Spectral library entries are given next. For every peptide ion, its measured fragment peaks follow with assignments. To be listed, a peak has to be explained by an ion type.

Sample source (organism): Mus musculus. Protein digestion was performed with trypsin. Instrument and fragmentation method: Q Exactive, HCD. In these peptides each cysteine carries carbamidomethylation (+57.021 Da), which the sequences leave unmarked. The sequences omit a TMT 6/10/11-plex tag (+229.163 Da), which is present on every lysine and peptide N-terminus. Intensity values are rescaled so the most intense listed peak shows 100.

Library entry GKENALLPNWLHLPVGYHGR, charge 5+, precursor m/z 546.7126
110.071 73 H immonium
136.075 17 Y immonium
159.091 33 W immonium
175.118 9 y1
185.103 9 y3++
212.102 27 int. PN
223.155 21 int. LH-CO
230.170 14 intact tag
232.140 11 y2
251.149 27 int. LH
369.198 12 y3
387.248 13 b3++
393.205 8 y7++
398.181 17 int. PNW
444.270 60 b4++
479.788 100 b5++
536.330 76 b6++
589.282 21 y5
592.872 37 b7++
648.324 7 int. PNWLH
688.351 7 y6
698.419 19 b9++
761.407 5 int. PNWLHL
768.377 5 y7-NH3
785.403 70 y7
898.486 15 y8
1035.545 16 y9
Chance of being right: 99%